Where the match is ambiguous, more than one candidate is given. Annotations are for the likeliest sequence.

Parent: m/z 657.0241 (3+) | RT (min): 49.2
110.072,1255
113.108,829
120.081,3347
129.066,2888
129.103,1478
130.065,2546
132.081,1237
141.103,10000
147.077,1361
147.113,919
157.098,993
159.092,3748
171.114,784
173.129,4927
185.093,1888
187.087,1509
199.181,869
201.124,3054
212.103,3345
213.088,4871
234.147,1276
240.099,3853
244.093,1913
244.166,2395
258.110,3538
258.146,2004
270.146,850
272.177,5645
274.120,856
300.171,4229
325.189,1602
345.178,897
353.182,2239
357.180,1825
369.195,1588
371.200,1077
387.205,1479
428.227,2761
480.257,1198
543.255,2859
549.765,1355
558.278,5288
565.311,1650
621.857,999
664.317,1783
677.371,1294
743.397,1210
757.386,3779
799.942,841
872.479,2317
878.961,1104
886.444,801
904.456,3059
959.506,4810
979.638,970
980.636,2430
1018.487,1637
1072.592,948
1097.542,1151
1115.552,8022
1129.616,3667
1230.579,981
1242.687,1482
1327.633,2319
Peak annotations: 147.113 (y1 +K), 244.166 (y2 +P), 872.479 (y9), 959.506 (y10 +S), 480.257 (y10++), 1072.592 (y11 +L), 1129.616 (y12 +G), 565.311 (y12++), 1242.687 (y13 +L), 621.857 (y13++), 743.397 (y15++ +DQ), 799.942 (y16++ +L), 258.110 (b2 +EQ), 129.103 (y1-H2O), 428.227 (y9-NH3++), 677.371 (y14-NH3++), 240.099 (b2-H2O), 353.182 (b3-H2O), 258.146 (GLS internal), 357.180 (LDQ internal), 120.081 (immonium F)
Interpretation: EQILDQLGLSGGGRPGFPK
Reliability: confident
Next best: none found
PTMs: none
Chemical formula: C87H141N25O27
Precursor mass error: +3.9 ppm
Share of listed intensity explained: 30%
Measured neutral mass: 1968.050 Da

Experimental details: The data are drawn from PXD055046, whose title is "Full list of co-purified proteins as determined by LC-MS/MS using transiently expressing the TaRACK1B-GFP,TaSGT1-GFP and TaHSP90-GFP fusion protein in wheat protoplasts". Source species: Triticum aestivum. Recorded for this sample: material: protoplasts; genotype: transient expression of TaSGT1-GFP; treatment: bait TaSGT1-GFP; time: 16 h after transfection; extract: immunoprecipitation eluate. Protease: trypsin. Ions fragmented via HCD.